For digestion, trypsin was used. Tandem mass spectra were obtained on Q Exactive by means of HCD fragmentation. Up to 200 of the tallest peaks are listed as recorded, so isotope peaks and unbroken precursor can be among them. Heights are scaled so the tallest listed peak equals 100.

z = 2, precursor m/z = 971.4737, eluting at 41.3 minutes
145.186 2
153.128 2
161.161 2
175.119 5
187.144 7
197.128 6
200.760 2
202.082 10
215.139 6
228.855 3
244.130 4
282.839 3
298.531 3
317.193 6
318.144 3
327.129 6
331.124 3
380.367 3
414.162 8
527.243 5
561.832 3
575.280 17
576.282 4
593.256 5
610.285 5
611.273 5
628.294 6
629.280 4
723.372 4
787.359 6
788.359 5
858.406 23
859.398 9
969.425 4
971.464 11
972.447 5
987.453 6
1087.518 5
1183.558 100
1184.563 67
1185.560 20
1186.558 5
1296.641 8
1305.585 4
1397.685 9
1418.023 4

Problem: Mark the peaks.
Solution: 175.12: y1, 187.14: a2, 197.13: b2-H2O, 202.08: int. SN, 215.14: b2, 317.19: y3, 331.12: int. SNE, 527.24: b5-H2O, 575.28: y5, 576.28: y5 iso1, 628.29: b6-H2O, 629.28: b6-NH3, 787.36: y7, 788.36: y7 iso1, 969.43: y9-H2O, 1183.56: y11, 1184.56: y11 iso1, 1185.56: y11 iso2, 1186.56: y11 iso3, 1296.64: y12, 1397.69: y13

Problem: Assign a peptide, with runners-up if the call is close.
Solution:
1. TLSNETIPVEAPDEEAAR, probability 0.99